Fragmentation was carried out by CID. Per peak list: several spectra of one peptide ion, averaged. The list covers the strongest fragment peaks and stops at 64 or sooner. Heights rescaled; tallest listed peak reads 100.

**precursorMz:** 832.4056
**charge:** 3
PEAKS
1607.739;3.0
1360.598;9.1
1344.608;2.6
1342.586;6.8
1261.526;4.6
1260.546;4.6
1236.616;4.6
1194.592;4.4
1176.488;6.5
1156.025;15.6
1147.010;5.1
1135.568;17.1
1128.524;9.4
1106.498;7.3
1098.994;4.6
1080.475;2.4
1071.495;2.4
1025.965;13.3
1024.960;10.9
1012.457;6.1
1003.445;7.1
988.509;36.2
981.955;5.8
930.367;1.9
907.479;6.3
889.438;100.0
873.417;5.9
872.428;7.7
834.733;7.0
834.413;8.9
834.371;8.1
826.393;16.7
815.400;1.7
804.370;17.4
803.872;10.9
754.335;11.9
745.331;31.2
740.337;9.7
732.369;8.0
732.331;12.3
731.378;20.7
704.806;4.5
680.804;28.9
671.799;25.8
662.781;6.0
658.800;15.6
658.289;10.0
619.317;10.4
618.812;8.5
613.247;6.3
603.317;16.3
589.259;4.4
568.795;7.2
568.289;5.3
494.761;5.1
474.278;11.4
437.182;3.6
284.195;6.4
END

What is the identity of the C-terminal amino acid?
R (arginine).

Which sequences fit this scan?
ALVYSGDHDLGMTFVGTQEWIR
Match probability: 99%

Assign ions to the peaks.
474.278 [y3], 603.317 [y4], 731.378 [y5], 889.438 [y7], 988.509 [y8], 494.761 [y8(2+)], 1135.568 [y9], 568.289 [y9(2+)], 1236.616 [y10], 618.812 [y10(2+)], 1024.960 [y18(2+)], 1106.498 [y19(2+)], 1156.025 [y20(2+)], 284.195 [b3], 1071.495 [b10], 1128.524 [b11], 1360.598 [b13], 680.804 [b13(2+)], 754.335 [b14(2+)], 803.872 [b15(2+)], 815.400 [y6-NH3], 872.428 [y7-NH3], 1147.010 [y20-H2O(2+)], 1342.586 [b13-H2O], 671.799 [b13-H2O(2+)], 745.331 [b14-H2O(2+)], 826.393 [precursor-H2O(3+)], 437.182 [int. GMTF], 568.795 [y9(2+) 13C], 619.317 [y10(2+) 13C], 804.370 [b15(2+) 13C], 873.417 [y7-NH3 13C]

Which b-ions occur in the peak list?
b3, b10, b11, b13, b14 and b15.